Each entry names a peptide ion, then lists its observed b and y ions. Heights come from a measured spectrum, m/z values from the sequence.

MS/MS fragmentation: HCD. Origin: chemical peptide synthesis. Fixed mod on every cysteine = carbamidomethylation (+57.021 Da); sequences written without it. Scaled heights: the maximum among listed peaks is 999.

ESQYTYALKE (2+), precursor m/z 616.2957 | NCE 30
148.06	160	y1
217.08	100	b2
276.16	999	y2
345.14	140	b3
389.24	310	y3
460.28	519	y4
623.34	579	y5
724.39	789	y6
887.45	769	y7
1015.51	170	y8
1084.53	150	b9

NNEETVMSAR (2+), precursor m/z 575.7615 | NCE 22
175.12	85	y1
229.09	893	b2
246.16	106	y2
333.19	542	y3
358.14	446	b3
464.23	935	y4
487.18	202	b4
518.74	138	y9++
563.30	425	y5
588.23	96	b5
664.34	648	y6
687.29	96	b6
793.39	999	y7
922.43	819	y8

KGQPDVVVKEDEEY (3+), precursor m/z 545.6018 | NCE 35
182.08	999	y1
186.12	30	b2
263.63	20	b5++
314.18	180	b3
412.24	10	b8++
526.26	170	b5
540.81	40	b10++
598.32	70	b11++
625.33	250	b6
662.84	40	b12++
724.40	160	b7
727.36	30	b13++
812.33	30	y6
823.47	180	b8
911.40	30	y7
951.56	20	b9

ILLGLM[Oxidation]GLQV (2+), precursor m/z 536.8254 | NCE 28
118.09	410	y1
227.18	999	b2
246.14	270	y2
397.28	110	b4
510.36	130	b5
657.40	140	b6
714.42	789	b7
827.51	320	b8
846.48	200	y8
955.56	180	b9

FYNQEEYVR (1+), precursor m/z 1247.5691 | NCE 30
175.12	999	y1
274.19	150	y2
311.14	150	b2
425.18	300	b3
437.25	689	y3
566.29	519	y4
682.28	370	b5
811.33	390	b6
937.44	160	y7
974.39	240	b7